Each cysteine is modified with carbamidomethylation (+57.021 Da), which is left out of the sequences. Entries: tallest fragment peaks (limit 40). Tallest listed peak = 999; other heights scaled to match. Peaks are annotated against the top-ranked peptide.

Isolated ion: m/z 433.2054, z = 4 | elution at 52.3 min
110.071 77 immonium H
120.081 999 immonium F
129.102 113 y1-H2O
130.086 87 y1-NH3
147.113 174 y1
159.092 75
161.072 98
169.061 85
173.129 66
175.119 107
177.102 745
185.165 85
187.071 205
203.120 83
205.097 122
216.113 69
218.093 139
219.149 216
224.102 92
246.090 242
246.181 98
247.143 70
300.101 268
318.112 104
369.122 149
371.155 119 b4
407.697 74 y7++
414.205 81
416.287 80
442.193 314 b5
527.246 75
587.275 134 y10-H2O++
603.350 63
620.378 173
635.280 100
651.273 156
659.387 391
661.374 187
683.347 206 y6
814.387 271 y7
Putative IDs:
1. PSADAPMFVMGVNHEK: 0.90
Modified residues: none; Matched intensity: 37%; Termini: one end was not made by the enzyme; Residues whose order the peaks leave open: P1-D4, P6-V9, G11-E15

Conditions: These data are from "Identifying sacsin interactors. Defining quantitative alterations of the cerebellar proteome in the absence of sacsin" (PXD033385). The study covers Homo sapiens and Mus musculus. Recorded for this sample: strain: C57BL/6; material: cerebellum; genotype: wild type; extract: whole tissue lysate (8 M urea); method: Orbitrap Exploris 480. The sample was digested using trypsin. The peptide ions were fragmented by HCD.